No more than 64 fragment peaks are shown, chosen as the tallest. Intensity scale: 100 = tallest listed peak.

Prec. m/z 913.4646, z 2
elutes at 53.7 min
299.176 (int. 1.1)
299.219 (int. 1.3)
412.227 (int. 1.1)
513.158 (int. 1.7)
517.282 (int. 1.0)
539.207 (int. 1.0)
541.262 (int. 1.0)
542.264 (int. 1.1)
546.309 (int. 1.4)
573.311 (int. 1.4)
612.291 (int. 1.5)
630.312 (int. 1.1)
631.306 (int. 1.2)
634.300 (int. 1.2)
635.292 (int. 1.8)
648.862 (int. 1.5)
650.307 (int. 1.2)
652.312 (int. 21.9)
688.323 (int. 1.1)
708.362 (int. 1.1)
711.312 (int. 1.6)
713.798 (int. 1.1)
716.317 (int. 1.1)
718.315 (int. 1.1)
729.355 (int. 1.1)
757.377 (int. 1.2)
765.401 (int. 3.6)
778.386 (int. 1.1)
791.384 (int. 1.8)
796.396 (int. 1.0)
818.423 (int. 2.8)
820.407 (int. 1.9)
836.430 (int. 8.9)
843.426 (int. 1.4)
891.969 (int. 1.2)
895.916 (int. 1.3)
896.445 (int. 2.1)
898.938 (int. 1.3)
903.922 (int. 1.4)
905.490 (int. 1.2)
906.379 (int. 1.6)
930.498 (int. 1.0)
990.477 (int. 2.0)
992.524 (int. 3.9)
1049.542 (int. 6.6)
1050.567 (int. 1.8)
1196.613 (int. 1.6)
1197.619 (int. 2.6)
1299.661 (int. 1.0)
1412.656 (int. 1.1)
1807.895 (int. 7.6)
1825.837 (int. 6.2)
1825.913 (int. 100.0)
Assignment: AQITDTFGGVALPNHER
P(correct): 90%
Alternatives: none found
Mods: none | Error: +1.5 ppm | Matched intensity: 71% | Bond coverage: 7 of 16 | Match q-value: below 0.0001 | Order taken from the database: A1-I3, T4-T6, G9-V10, P13-R17
Annotation: 612.291 is b6-H2O, 630.312 is b6, 634.300 is y5-H2O, 635.292 is y5-NH3, 652.312 is y5, 757.377 is y14(2+), 765.401 is y6, 818.423 is y7-H2O, 836.430 is y7, 990.477 is b10, 992.524 is y9, 1049.542 is y10, 1196.613 is y11, 1825.913 is precursor

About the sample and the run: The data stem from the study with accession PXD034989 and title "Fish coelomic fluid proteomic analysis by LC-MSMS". Cleaved with trypsin. Mass spectrometer: timsTOF Pro.